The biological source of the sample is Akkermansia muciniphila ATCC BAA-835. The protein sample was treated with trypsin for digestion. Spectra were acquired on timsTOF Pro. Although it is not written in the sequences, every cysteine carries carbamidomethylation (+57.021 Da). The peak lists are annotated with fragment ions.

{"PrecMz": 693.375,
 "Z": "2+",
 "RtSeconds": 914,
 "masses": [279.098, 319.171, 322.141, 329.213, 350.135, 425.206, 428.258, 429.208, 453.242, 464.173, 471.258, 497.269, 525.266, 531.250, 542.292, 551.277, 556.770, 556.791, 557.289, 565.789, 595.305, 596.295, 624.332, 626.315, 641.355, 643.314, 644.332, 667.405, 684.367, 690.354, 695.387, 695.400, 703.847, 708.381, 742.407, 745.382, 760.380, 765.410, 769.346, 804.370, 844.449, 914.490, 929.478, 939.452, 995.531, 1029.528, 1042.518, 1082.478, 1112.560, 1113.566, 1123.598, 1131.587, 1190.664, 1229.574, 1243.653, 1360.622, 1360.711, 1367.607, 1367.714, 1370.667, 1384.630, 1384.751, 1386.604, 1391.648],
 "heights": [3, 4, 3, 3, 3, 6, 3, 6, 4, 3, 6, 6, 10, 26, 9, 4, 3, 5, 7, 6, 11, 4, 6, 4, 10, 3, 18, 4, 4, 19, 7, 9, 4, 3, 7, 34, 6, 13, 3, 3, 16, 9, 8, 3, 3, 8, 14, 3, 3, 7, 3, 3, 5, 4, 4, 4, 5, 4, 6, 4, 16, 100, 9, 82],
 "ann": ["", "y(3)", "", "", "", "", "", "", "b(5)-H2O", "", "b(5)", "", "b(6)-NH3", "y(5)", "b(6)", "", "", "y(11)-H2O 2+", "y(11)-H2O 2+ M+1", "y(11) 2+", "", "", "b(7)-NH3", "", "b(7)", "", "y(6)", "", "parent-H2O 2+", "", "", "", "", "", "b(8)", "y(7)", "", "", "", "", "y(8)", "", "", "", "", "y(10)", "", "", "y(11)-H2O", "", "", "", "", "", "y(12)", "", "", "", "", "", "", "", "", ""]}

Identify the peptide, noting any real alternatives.
AAITNAVTLPDGSR 90%

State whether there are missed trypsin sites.
There are none.

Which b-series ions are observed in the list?
b5, b6, b7 and b8.

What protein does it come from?
L-glutamate gamma-semialdehyde dehydrogenase (Amuc_2066, B2UPA5), residues 226 to 239.

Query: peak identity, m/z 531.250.
The signal at m/z 531.250 is annotated y(5): the last 5 residues (PDGSR), charge 1+.